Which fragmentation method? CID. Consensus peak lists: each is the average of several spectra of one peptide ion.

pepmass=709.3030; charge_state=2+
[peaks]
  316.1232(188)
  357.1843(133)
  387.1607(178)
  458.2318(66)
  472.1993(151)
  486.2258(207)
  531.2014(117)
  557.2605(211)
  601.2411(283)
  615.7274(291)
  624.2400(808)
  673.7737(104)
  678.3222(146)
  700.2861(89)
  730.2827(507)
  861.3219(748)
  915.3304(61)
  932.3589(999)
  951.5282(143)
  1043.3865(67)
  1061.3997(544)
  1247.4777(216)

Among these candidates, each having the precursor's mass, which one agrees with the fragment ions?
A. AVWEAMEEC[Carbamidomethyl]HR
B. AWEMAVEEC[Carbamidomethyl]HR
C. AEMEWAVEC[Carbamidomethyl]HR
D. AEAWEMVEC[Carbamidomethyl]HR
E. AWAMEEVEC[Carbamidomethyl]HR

A, that is, AVWEAMEEC[Carbamidomethyl]HR. b and y ions matched: 13 for A, 5 for B, 3 for C, 3 for D and 3 for E.

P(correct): 99%
Peak annotations:
472.1993	y3
601.2411	y4
730.2827	y5
861.3219	y6
932.3589	y7
1061.3997	y8
531.2014	y8²⁺
1247.4777	y9
624.2400	y9²⁺
673.7737	y10²⁺
357.1843	b3
486.2258	b4
557.2605	b5
915.3304	y7-NH3
1043.3865	y8-H2O
615.7274	y9-NH3²⁺
458.2318	a4
700.2861	precursor-H2O²⁺
316.1232	internal-WE
387.1607	internal-WEA